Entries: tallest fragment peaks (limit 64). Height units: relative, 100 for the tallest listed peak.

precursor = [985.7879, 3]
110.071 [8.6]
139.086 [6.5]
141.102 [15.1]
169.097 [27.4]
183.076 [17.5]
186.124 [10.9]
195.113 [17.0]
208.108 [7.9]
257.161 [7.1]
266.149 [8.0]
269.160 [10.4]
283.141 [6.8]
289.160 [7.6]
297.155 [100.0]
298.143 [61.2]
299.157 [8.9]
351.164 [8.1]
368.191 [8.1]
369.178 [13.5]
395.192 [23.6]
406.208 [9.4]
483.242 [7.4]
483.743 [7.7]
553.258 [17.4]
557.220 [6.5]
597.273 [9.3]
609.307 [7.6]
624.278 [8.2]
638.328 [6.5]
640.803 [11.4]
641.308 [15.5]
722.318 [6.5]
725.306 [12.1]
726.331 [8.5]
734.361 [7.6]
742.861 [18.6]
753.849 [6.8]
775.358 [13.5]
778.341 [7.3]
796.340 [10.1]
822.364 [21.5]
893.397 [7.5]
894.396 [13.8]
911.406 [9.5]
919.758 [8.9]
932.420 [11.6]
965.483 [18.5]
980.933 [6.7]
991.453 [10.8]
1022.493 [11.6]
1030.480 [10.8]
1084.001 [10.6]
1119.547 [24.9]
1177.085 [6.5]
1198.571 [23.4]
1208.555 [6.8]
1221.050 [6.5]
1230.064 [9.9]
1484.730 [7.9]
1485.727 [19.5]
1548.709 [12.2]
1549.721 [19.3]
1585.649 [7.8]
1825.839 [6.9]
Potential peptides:
1) [Acetyl]-SAPAQPPAEGTEGTAPGGGPPGPPPNM[Oxidation]TSNR, 90%
Mods: acetylation on the N-terminus and oxidation on M27; Chemical formula: C123H191N37O46S; Calculated monoisotopic mass: 2954.3465 Da; Precursor mass error: -1.6 ppm; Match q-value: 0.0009; From protein: Vesicle-associated membrane protein 1 (VAMP1, P23763); Organism: Homo sapiens; Measured neutral mass: 2954.342 Da; Residues the ladder does not order: S1-P3, P6-A15, P20-P23, P24-N26, M27-S29, N30-R31
Peak labels: b2-H2O = 183.08, int(PPA) = 266.15, int(APGG) = 283.14, y2 = 289.16, int(PAQ) = 297.16, b3 = 298.14, b4-H2O = 351.16, int(APAQ) = 368.19, b4 = 369.18, int(PPAE) = 395.19, int(PPPN) = 406.21, int(PPAEGT) = 553.26, y5 = 624.28, y12(2+) = 640.80, y12(2+) isotope = 641.31, y15(2+) = 726.33, y8 = 932.42, y10-CH4SO = 1022.49, y11-CH4SO = 1119.55, y26-H2O(2+) = 1221.05, y26(2+) = 1230.06, y16 = 1548.71, y16 isotope = 1549.72

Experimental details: Species sampled: Homo sapiens. Sample details: run type: fraction series; material: spinal cord tissue; extract: high-pH reversed-phase peptide fraction; fraction: 23. Digestion was done with trypsin. Setup: Orbitrap Astral, HCD.